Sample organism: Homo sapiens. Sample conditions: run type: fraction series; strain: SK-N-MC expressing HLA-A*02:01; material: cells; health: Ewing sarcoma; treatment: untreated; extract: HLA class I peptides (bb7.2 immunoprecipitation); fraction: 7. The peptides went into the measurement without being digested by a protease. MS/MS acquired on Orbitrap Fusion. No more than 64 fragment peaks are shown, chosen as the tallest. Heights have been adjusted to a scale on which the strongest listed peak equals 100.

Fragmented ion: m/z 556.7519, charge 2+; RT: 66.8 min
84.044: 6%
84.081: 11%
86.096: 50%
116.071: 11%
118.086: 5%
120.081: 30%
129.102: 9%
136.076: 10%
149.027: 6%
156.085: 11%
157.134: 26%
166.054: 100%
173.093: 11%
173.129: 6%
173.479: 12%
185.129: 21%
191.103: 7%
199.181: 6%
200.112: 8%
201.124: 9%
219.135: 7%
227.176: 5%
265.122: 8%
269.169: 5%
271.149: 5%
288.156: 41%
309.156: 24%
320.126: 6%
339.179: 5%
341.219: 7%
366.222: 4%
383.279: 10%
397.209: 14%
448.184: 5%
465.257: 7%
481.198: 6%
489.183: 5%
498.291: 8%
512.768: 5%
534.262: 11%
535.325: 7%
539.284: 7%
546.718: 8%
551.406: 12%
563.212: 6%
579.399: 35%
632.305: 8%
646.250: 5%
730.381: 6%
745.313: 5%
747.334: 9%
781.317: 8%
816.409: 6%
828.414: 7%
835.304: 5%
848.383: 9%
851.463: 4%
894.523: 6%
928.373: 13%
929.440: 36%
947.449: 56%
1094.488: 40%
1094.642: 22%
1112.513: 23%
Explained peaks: imm(Q-NH3) = 84.04, imm(L/I) = 86.10, imm(F) = 120.08, a2 = 157.13, y1 = 166.05, b2 = 185.13, y2-CH4SO = 201.12, y2 = 265.12, FGD internal = 320.13, FGDQ internal = 448.18, y4 = 481.20, b6 = 632.31, b7 = 747.33, b8 = 848.38, y8 = 928.37, b9-H2O = 929.44, b9 = 947.45
Leading candidate: ALFGDQDTVM(ox)
Probability correct: 99%
Modified residues: oxidation on M10; Molecular formula: C47H73N11O18S; Mass error: +3.3 ppm; Share of listed intensity explained: 45%; Cleavages seen: 5 of 9; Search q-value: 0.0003; From protein: Transcription factor SOX-6 (SOX6, P35712); Protein positions: 488-497; Species: Homo sapiens; Residues the ladder does not order: A1-L2, F3-Q6